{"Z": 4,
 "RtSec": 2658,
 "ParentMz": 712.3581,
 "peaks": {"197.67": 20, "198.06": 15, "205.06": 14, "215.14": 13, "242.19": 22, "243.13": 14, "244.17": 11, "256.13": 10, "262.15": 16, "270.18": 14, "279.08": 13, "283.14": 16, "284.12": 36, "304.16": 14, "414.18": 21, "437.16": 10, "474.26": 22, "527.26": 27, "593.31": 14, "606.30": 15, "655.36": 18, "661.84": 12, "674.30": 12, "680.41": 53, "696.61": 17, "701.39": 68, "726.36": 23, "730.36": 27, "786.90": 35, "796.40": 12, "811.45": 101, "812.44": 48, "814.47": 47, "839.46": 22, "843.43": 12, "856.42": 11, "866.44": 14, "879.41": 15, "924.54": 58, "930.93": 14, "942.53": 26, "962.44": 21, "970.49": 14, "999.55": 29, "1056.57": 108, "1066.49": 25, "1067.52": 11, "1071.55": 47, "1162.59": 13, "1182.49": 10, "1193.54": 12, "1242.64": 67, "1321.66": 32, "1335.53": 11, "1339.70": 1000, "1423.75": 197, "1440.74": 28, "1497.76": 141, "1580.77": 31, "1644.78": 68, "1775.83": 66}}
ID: VGLKPGQMIM(+15.99)MM(+15.99)GTPGEGGGAIARPTEK
Estimated confidence: tentative, 55%
Could also be: VGLKPGQMIM(+15.99)M(+15.99)MGTPGEGGGAIARPTEK (speculative, 35%); VGLKPGQMIMM(+15.99)M(+15.99)GTPGEGGGAIARPTEK (speculative, 5%)
The peaks do not settle the modification site.
Protein: Ubiquitin carboxyl-terminal hydrolase (SMACR_06800, A0A8S8ZPZ3); Taxon: Sordaria macrospora; Precursor neutral mass: 2845.403 Da
Fragment annotation (top candidate): {"474.26": "y4", "701.39": "y6", "814.47": "y7", "942.53": "y9", "999.55": "y10", "1056.57": "y11", "593.31": "y12 2+", "1242.64": "y13", "1339.70": "y14", "1440.74": "y15", "1497.76": "y16", "1644.78": "y17", "1775.83": "y18", "270.18": "b3", "680.41": "b7", "811.45": "b8", "924.54": "b9", "1071.55": "b10", "1321.66": "y14-H2O", "661.84": "y14-NH3 2+", "879.41": "y18-H2O 2+", "242.19": "a3", "205.06": "int(M(+15.99)G)", "256.13": "int(GTP)", "279.08": "int(M(+15.99)M)", "283.14": "int(PGQ)", "284.12": "int(PGE)", "414.18": "int(PGQM)", "527.26": "int(PGQMI)", "674.30": "int(PGQMIM(+15.99))"}

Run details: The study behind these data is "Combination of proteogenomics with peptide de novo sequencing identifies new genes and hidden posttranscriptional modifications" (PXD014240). Species sampled: Sordaria macrospora. Sample conditions: strain: R19027 (wild type); genotype: wild type; genome: PRJNA391581; material: mycelium; time: 7 days; medium: BMM liquid medium; method: trypsin digestion, pH 8. Proteolytic enzyme: trypsin.